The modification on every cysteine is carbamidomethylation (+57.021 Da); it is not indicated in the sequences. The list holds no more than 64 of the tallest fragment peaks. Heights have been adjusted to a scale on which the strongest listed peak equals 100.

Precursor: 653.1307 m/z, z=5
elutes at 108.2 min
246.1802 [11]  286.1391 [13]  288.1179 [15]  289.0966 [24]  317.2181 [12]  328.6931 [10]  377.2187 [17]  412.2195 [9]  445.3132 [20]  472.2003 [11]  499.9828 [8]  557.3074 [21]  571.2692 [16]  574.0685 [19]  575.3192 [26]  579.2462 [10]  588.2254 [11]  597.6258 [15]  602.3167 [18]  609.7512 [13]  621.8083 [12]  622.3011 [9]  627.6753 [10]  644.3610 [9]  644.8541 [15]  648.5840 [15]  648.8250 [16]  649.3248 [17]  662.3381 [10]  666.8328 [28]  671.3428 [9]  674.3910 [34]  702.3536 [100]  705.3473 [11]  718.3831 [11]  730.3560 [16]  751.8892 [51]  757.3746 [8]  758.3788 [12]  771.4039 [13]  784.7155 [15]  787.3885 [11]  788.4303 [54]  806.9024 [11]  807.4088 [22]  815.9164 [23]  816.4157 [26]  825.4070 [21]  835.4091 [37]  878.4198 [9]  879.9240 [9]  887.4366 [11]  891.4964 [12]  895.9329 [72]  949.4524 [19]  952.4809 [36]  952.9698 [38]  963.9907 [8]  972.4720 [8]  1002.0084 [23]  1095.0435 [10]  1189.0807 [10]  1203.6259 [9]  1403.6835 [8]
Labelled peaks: 702.3536 is y13++; 895.9329 is y16++; 788.4303 is b7; 751.8892 is y14++; 952.4809 is y17++; 674.3910 is b6; 666.8328 is y12++; 575.3192 is b5; 816.4157 is b15++; 289.0966 is CQ internal; 815.9164 is y15++; 1002.0084 is y18++; 807.4088 is b15-H2O++; 557.3074 is b5-H2O; 825.4070 is y23+++; 445.3132 is y4; 602.3167 is y11++; 377.2187 is b3; 730.3560 is y20+++; 571.2692 is PSTGEV internal; 288.1179 is TGE internal; 597.6258 is y16+++; 771.4039 is b7-NH3; 286.1391 is PST internal; 621.8083 is b12-NH3++; 317.2181 is y3; 472.2003 is PSTGE internal; 246.1802 is y2; 328.6931 is b6-H2O++; 1095.0435 is y20++; 1189.0807 is y22++; 412.2195 is PTVN internal; 1203.6259 is y11; 671.3428 is b13-NH3++
Ranked matches:
1) KTFPTVNPSTGEVICQVAEGDKEDVDKAVK (prob. 99%)
PTMs: only the fixed ones | Chemical formula: C140H229N37O50S | Precursor error: -1.9 ppm | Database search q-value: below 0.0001 | Organism: Homo sapiens | Measured neutral mass: 3260.617 Da | Order taken from the database: K1-F3, P4-T5, S9-T10, G11-E12, G20-D26, V29-K30

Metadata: Species in the dataset: Homo sapiens and Mus musculus. Protease: trypsin. The mass spectrometer was Q Exactive.